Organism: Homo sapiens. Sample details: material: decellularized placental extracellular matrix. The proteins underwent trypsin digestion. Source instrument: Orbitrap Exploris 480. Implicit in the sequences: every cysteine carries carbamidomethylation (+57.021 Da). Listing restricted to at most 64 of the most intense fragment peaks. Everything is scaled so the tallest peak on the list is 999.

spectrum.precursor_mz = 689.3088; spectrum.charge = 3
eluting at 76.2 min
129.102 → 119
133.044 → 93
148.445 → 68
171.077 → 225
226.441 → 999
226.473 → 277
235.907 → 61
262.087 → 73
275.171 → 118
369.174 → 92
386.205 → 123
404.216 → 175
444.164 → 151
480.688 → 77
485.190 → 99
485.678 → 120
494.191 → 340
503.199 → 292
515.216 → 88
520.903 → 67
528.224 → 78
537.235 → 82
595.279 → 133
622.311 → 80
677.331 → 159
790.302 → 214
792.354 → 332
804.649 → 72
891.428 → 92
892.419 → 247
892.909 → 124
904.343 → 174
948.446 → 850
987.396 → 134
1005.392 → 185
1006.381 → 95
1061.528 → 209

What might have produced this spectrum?
TCRCPDNTLGVDCIEQK
Assignment confidence: confident, 99%
Other possibilities: none

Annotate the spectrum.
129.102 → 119 y1-H2O
133.044 → 93 imm C(cam)
148.445 → 68 unassigned
171.077 → 225 unassigned
226.441 → 999 unassigned
226.473 → 277 unassigned
235.907 → 61 unassigned
262.087 → 73 b2
275.171 → 118 y2
369.174 → 92 unassigned
386.205 → 123 y3-H2O
404.216 → 175 y3
444.164 → 151 b7-NH3++
480.688 → 77 unassigned
485.190 → 99 unassigned
485.678 → 120 unassigned
494.191 → 340 b8-H2O++
503.199 → 292 b8++
515.216 → 88 unassigned
520.903 → 67 unassigned
528.224 → 78 unassigned
537.235 → 82 unassigned
595.279 → 133 unassigned
622.311 → 80 unassigned
677.331 → 159 y5
790.302 → 214 b6
792.354 → 332 y6
804.649 → 72 unassigned
891.428 → 92 y7
892.419 → 247 unassigned
892.909 → 124 unassigned
904.343 → 174 b7
948.446 → 850 y8
987.396 → 134 unassigned
1005.392 → 185 b8
1006.381 → 95 unassigned
1061.528 → 209 y9

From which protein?
Nidogen-1 (NID1, P14543), residues 1231 to 1247.

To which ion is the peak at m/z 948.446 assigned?
The annotation at m/z 948.446 is y8, which stands for the last 8 residues (GVDCIEQK), charge 1+.

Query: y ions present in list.
y2, y3, y5, y6, y7, y8 and y9.